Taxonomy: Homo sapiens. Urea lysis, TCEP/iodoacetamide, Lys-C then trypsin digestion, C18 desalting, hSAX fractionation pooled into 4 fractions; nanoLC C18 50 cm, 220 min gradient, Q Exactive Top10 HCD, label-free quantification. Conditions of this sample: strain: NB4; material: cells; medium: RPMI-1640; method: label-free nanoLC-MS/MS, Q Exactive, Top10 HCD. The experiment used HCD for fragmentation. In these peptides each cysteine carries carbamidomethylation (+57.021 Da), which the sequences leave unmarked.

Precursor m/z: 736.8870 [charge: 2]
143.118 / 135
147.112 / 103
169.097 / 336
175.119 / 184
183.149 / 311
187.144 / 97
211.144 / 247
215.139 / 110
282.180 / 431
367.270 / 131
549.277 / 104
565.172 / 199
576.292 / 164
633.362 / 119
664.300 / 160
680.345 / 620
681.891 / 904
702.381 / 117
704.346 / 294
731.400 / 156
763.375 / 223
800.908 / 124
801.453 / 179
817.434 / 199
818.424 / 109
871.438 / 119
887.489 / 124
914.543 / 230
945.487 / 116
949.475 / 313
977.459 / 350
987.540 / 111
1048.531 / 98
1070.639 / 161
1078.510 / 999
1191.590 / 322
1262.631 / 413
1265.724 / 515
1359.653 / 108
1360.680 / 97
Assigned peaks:
y1	175.119
y4	576.292
y5	704.346
y6	817.434
y7	977.459
y8	1078.510
y9	1191.590
y10	1262.631
y11++	680.345
b2	211.144
b3	282.180
a2	183.149
int PA	169.097
int IT-CO	187.144
int IT	215.139
Best candidate: IPAITCIQSQWR
Estimated confidence: almost certain
Mods: only the fixed ones | Molecular formula: C65H105N19O18S | Bonds covered: 9 of 11 | Protein: Ras GTPase-activating-like protein IQGAP1 (IQGAP1, P46940) | Location: 776-787 | Protein's organism: Homo sapiens